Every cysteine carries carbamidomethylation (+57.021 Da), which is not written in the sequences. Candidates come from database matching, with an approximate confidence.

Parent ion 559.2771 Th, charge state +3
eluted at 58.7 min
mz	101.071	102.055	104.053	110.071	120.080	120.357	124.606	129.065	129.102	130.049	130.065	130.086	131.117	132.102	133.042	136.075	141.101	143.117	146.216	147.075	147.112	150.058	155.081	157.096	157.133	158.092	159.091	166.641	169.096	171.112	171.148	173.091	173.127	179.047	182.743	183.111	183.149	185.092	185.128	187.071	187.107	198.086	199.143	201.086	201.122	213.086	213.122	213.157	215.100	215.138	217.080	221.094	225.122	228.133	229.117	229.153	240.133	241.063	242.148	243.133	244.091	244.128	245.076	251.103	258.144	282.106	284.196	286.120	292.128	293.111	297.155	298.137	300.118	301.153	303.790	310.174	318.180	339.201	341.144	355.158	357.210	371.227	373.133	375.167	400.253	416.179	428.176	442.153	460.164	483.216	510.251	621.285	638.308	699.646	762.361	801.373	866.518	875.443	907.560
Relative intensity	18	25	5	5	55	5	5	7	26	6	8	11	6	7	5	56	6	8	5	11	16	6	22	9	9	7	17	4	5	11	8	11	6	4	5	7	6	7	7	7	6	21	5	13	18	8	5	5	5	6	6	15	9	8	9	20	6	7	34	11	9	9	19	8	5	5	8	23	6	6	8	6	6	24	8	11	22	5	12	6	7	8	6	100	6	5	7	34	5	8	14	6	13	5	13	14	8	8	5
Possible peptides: {"KDIFEEIYQAEYK": "very high"}
Modified residues: none
Chemical formula: C78H114N16O25
Calculated monoisotopic mass: 1674.8141 Da
Precursor error: -2.8 ppm
Bond coverage: 8 of 12
Termini: one end was not made by the enzyme
Ion assignments: 101.071 Q immonium | 102.055 E immonium | 120.080 F immonium | 129.102 y_1-H2O+ | 130.086 y_1-NH3+ | 136.075 Y immonium | 147.075 y_2-NH3++ | 147.112 y_1+ | 244.128 b_2+ | 310.174 y_2+ | 339.201 b_3-H2O+ | 357.210 b_3+ | 510.251 y_4+ | 621.285 y_5-NH3+ | 638.308 y_5+ | 762.361 b_6+ | 801.373 y_6+ | 875.443 b_7+

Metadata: The sample was prepared from Actinia fragacea. Proteins were cut into peptides with trypsin. The instrument was Q Exactive HF, and the fragmentation method was HCD.